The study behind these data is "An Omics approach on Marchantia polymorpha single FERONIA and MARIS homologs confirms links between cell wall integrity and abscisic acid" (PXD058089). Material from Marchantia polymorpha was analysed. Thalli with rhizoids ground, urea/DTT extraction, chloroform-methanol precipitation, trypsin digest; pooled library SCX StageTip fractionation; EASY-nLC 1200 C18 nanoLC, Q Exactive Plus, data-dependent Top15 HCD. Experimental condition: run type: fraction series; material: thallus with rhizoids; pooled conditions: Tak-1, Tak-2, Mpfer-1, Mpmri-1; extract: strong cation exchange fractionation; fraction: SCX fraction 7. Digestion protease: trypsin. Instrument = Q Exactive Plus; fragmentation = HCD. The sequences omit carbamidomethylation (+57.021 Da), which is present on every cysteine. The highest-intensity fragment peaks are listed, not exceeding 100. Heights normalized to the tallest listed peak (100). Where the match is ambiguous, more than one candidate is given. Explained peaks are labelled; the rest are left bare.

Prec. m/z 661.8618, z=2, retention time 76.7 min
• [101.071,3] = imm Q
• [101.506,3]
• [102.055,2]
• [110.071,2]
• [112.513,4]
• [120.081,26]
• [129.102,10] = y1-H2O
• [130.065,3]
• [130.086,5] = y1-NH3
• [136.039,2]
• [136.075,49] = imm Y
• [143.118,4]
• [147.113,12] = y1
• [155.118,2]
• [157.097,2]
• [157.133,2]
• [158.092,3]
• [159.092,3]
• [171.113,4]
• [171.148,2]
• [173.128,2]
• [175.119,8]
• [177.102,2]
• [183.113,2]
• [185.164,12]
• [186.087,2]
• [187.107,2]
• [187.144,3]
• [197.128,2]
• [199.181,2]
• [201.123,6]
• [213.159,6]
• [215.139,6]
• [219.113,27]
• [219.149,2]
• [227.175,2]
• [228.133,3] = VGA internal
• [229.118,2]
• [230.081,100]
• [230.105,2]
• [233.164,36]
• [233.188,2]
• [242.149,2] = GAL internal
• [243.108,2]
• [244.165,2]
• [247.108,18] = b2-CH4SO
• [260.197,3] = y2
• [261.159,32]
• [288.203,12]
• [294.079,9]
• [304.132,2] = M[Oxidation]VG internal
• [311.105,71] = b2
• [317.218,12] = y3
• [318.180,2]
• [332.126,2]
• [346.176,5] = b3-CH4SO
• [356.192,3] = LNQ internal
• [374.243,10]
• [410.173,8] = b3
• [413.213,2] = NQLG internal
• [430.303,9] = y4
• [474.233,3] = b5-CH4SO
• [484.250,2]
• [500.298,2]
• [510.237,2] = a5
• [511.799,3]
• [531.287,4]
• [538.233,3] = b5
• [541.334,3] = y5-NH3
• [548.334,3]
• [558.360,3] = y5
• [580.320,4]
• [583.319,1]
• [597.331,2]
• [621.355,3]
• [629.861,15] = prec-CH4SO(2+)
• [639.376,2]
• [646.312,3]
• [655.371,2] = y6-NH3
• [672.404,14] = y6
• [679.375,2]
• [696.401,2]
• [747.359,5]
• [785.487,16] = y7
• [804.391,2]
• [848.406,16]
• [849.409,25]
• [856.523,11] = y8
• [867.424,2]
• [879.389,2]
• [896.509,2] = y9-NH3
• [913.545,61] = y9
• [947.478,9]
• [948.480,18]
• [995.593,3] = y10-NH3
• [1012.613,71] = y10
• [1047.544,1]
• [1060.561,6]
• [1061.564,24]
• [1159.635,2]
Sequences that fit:
#1 YM[Oxidation]VGALNQLGLK, probability 0.99
Modified residues: oxidation on M2 | Chemical formula: C59H99N15O17S | Theoretical neutral mass: 1321.7064 Da | Intensity explained: 46% | Protein: 3-phosphoshikimate 1-carboxyvinyltransferase (AXG93_93s1370, A0A176WSA0) | Residues: 138-149